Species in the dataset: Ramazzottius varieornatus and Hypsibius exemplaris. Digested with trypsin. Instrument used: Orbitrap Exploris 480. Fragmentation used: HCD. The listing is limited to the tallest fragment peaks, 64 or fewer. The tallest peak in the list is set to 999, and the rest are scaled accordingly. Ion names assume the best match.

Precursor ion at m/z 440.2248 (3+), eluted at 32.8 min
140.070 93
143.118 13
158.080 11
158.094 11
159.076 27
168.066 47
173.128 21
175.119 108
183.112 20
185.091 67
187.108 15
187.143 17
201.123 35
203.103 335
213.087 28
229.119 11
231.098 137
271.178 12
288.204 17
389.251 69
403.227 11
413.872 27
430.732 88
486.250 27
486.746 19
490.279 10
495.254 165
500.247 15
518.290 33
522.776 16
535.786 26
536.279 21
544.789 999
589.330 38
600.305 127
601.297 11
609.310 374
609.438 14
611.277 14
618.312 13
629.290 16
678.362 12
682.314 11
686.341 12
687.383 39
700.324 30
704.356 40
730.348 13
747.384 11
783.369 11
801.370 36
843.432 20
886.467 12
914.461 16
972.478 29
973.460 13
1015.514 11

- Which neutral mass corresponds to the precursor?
  The expression (m/z − 1.00728) × 3 evaluates to 1317.653 Da.

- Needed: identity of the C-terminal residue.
  It is arginine (R).

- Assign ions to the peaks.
  544.79 is y9 2+, 609.31 is y10 2+, 203.10 is a2, 495.25 is y8 2+, 231.10 is b2, 600.31 is y10-H2O 2+, 175.12 is y1, 430.73 is y7 2+, 389.25 is y3, 704.36 is y6, 589.33 is y5, 801.37 is b7, 201.12 is int(EV-CO), 518.29 is y4, 972.48 is y8-NH3, 213.09 is b2-H2O, 486.25 is y8-H2O 2+, 535.79 is y9-H2O 2+, 536.28 is y9-NH3 2+, 843.43 is y7-NH3, 486.75 is y8-NH3 2+, 288.20 is y2, 500.25 is int(VERD), 271.18 is y2-NH3, 686.34 is y6-H2O, 783.37 is b7-H2O, 229.12 is int(EV), 158.09 is y1-NH3

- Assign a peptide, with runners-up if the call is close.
  1. TEVERDAETIR (almost certain)